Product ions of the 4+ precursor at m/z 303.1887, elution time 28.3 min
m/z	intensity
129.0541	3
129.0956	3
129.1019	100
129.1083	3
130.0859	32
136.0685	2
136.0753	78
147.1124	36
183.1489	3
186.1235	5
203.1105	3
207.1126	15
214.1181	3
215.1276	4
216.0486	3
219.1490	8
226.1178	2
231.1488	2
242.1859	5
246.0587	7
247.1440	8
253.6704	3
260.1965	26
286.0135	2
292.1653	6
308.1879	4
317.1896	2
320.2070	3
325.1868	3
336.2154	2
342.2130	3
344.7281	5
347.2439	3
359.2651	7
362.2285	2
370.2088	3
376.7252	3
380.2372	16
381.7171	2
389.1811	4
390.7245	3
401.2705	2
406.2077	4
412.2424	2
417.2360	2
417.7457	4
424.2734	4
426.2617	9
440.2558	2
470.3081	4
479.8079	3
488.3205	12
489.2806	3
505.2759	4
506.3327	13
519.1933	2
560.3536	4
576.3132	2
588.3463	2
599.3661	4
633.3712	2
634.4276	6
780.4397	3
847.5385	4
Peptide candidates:
1. AYKNVKFVLK: 99%
Calculated mass: 1208.7281 Da
Precursor mass error: -2.0 ppm
Cleavages seen: 8 of 9
Species: Homo sapiens
Observed mass: 1208.726 Da
Residues the ladder does not order: N4-V5
Peak annotations:
  147.11 y1
  260.20 y2
  359.27 y3
  506.33 y4
  253.67 y4^2
  634.43 y5
  847.54 y7
  424.27 y7^2
  488.32 y8^2
  380.24 y9^3
  576.31 b5
  129.10 y1-H2O
  130.09 y1-NH3
  242.19 y2-H2O
  479.81 y8-NH3^2
  417.24 b7-H2O^2
  207.11 a2
  186.12 NV-CO internal
  214.12 NV internal
  219.15 FV-CO internal
  247.14 FV internal
  292.17 YK internal
  342.21 KNV internal
  406.21 YKN internal
  470.31 KNVK internal
  489.28 NVKF internal
  505.28 YKNV internal
  136.08 imm Y

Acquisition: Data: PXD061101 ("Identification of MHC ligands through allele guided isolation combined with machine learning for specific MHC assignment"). The material is from Homo sapiens. Conditions of this sample: strain: LP-1; material: cell line MHC class I immunopeptides; extract: 20% acetonitrile C18 elution. Proteolytic digestion was not part of the sample preparation. The instrument in this experiment was Q Exactive; ions were fragmented by HCD.